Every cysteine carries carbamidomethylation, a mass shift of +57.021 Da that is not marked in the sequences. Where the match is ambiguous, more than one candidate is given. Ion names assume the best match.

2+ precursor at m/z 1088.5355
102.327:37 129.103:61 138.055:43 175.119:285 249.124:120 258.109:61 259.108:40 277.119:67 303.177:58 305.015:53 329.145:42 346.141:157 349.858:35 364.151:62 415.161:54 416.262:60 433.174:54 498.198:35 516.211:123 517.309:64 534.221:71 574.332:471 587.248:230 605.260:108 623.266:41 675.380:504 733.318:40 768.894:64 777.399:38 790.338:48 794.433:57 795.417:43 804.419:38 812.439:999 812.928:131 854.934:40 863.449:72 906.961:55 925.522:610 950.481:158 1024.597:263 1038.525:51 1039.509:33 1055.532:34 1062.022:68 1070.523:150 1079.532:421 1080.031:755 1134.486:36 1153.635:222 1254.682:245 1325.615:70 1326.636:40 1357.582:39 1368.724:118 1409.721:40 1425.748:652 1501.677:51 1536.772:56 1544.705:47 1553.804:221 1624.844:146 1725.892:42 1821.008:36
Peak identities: y7 at 812.439 | precursor-NH3++ at 1080.031 | y13 at 1425.748 | y8 at 925.522 | y6 at 675.380 | y5 at 574.332 | precursor-H2O++ at 1079.532 | y1 at 175.119 | y9 at 1024.597 | y11 at 1254.682 | y10 at 1153.635 | y14 at 1553.804 | y18++ at 950.481 | b3-H2O at 346.141 | y15 at 1624.844 | y15++ at 812.928 | a2 at 249.124 | y12 at 1368.724 | b6-H2O at 605.260 | y16++ at 863.449 | b5-H2O at 534.221 | b2 at 277.119 | y14-NH3++ at 768.894 | y4 at 517.309 | b3 at 364.151 | y3 at 416.262 | y2 at 303.177 | y7-H2O at 794.433 | y14-NH3 at 1536.772 | y17++ at 906.961 | b4-H2O at 433.174 | b8-H2O at 790.338 | y7-NH3 at 795.417 | y16 at 1725.892 | b6 at 623.266 | b7-H2O at 733.318 | b2-H2O at 259.108 | y16-NH3++ at 854.934 | y14++ at 777.399 | y15-NH3++ at 804.419
Interpretation: EFSSTAQGNTEVIHTGTLQR 0.99
Error: +0.4 ppm
Share of listed intensity explained: 84%
Bonds covered: 18 of 19

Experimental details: Derived from Homo sapiens. Conditions of this sample: material: bladder tissue; method: LC-MS/MS, Q Exactive HF. The enzyme used for digestion was trypsin. Ions fragmented via HCD.